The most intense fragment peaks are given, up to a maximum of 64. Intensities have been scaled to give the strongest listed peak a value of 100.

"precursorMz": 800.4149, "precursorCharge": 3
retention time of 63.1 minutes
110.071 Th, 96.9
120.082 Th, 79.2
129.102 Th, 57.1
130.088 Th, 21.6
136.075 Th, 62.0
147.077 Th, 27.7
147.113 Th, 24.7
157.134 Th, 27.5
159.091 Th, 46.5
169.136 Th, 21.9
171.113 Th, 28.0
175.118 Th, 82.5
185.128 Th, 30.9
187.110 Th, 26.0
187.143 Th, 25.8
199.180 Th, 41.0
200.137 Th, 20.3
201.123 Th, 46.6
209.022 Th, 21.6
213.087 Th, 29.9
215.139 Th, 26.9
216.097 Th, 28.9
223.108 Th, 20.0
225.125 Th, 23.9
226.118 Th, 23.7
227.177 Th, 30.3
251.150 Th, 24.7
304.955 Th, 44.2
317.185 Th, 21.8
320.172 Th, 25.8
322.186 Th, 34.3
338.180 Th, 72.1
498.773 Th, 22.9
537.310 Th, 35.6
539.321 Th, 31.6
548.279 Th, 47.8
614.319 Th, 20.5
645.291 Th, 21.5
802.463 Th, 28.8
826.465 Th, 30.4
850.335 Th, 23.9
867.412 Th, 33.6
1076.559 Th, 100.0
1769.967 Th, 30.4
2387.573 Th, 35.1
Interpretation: SLHLILSHFQM(+15.99)PGFQVPEFR
Est. probability: 90%
Mods: oxidation on M11
Chemical formula: C112H167N29O28S
Monoisotopic mass: 2398.2256 Da
Share of listed intensity explained: 37%
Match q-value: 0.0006
From protein: Putative acyl-[acyl-carrier-protein] desaturase DesA1 (desA1, P9WNZ7)
Organism: Mycobacterium tuberculosis
Order not shown by the fragments: S1-L2, L4-M11, P12-V16
Annotation: {"1076.559": "y9", "110.071": "immonium H", "175.118": "y1", "120.082": "immonium F", "338.180": "b3", "548.279": "y4", "201.123": "b2", "322.186": "y2", "320.172": "b3-H2O", "226.118": "y3++"}

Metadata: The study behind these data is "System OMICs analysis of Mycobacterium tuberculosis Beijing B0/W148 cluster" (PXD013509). Derived from Mycobacterium tuberculosis. Conditions of this sample: material: cells; medium: Middlebrook 7H9 with OADC; extract: whole-cell lysate, in-gel trypsin digest. The protease here was trypsin. MS instrument: Q Exactive.